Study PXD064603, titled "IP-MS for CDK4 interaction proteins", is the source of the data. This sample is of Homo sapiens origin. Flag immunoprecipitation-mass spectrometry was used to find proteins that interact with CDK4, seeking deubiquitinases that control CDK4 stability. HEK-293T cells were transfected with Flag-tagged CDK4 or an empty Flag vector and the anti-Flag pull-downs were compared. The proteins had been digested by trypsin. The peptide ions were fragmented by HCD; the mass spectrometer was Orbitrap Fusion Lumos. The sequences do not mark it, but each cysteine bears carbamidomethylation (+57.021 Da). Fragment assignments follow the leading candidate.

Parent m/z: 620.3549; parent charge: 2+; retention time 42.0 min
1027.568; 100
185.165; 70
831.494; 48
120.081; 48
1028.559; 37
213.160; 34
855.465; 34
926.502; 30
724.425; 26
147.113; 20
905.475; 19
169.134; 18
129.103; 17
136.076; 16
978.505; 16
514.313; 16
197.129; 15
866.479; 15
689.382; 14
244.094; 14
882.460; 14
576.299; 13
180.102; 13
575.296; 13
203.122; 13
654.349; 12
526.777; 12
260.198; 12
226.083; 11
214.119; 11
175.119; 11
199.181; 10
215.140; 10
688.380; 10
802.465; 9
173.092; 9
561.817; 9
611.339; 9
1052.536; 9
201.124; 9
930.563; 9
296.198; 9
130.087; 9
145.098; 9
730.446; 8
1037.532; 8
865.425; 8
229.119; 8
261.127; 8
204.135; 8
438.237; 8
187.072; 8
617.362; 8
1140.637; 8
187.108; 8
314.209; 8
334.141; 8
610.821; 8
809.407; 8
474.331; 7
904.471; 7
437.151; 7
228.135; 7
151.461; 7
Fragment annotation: 147.11: y1 | 260.20: y2 | 474.33: y4 | 724.43: y6 | 855.47: y7 | 926.50: y8 | 1140.64: y10 | 213.16: b2 | 314.21: b3 | 129.10: y1-H2O | 130.09: y1-NH3 | 561.82: y10-H2O++ | 296.20: b3-H2O | 185.17: a2 | 136.08: imm Y
Interpretation: VLTAMSYTILK (99%)
Calculated monoisotopic mass: 1238.6944 Da
Mass error: +0.6 ppm
Explained intensity: 30%
Bond coverage: 8 of 10
Organism: Homo sapiens
Observed mass: 1238.695 Da
Order not fixed by the main ion series: S6-Y7, T8-I9